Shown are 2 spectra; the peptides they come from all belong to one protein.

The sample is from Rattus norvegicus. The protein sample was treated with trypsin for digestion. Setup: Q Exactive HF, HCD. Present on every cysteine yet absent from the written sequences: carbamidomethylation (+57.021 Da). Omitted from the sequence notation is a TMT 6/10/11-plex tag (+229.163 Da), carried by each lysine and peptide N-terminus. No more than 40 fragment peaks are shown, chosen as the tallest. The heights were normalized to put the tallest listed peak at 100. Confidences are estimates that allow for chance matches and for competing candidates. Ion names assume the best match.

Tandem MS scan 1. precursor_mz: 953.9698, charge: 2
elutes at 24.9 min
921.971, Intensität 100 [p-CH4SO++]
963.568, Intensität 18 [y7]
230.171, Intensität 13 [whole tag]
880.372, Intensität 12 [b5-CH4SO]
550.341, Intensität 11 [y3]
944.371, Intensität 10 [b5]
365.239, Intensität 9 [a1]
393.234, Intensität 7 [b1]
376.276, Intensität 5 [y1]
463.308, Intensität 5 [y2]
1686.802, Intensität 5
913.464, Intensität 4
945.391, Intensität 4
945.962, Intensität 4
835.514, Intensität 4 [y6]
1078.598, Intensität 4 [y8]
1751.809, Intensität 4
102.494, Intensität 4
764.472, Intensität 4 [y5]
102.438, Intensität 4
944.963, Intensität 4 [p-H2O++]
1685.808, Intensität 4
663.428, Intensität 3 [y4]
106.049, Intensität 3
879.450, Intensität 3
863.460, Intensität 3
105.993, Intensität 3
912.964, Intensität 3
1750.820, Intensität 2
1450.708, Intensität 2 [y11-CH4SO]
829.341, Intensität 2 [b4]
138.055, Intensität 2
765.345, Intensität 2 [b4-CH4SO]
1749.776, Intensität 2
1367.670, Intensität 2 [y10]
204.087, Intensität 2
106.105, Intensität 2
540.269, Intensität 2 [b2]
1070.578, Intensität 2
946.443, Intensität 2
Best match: YM(ox)CEN(deam)QATISSK (confidence 99%)

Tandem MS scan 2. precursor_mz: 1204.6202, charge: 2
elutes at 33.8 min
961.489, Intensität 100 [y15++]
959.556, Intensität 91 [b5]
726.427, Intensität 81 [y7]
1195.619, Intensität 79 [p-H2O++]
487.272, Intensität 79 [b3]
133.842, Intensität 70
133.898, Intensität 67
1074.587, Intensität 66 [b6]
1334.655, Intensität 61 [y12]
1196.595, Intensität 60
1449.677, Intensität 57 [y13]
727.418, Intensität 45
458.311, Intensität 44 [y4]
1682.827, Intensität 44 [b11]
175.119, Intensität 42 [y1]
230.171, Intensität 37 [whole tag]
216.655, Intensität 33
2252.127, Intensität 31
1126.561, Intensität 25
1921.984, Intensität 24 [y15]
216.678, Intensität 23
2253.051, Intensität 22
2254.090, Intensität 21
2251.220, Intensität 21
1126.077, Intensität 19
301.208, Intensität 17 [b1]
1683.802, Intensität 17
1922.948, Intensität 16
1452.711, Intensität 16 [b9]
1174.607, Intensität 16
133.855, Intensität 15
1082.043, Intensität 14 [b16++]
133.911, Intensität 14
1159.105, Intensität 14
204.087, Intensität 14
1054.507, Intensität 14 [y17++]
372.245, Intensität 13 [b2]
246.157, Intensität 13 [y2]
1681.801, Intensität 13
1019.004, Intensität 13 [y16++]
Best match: AADKDN(deam)CFATEGPNLVAR (confidence 99%)

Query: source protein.
Albumin (Alb, P02770).

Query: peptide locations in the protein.
YMCENQATISSK (287-298), AADKDNCFATEGPNLVAR (585-602).

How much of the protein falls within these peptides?
They cover 5% of the protein, 30 of its 608 residues.